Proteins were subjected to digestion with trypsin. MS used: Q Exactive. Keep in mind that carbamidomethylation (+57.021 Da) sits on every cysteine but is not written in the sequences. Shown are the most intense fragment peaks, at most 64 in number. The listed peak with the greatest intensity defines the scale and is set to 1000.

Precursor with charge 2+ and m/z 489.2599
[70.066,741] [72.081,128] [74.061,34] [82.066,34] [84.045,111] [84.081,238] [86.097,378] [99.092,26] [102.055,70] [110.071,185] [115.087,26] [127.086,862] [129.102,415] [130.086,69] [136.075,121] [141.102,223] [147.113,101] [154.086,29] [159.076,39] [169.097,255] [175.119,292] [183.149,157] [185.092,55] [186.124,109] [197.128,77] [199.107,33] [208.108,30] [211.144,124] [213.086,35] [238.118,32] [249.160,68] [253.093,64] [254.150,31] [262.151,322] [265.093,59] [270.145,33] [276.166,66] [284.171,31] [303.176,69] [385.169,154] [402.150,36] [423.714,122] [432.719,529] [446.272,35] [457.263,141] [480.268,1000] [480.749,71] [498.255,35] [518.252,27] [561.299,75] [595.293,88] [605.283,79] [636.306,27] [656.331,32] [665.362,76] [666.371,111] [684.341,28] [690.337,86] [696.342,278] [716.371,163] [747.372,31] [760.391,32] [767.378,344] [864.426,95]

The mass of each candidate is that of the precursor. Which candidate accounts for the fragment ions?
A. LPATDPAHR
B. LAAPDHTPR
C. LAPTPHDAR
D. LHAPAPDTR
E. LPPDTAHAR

Which one? A, LPATDPAHR.

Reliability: 99%
Interpreted peaks:
70.07,imm P
74.06,imm T
86.10,imm L/I
110.07,imm H
141.10,internal PA-CO
169.10,internal PA
175.12,y1
183.15,a2
185.09,internal DP-CO
211.14,b2
213.09,internal DP
270.15,internal PAT
385.17,internal PATD
423.71,y8-H2O++
432.72,y8++
480.27,y4
480.75,prec-NH3++
498.26,b5
595.29,y5
696.34,y6
767.38,y7
864.43,y8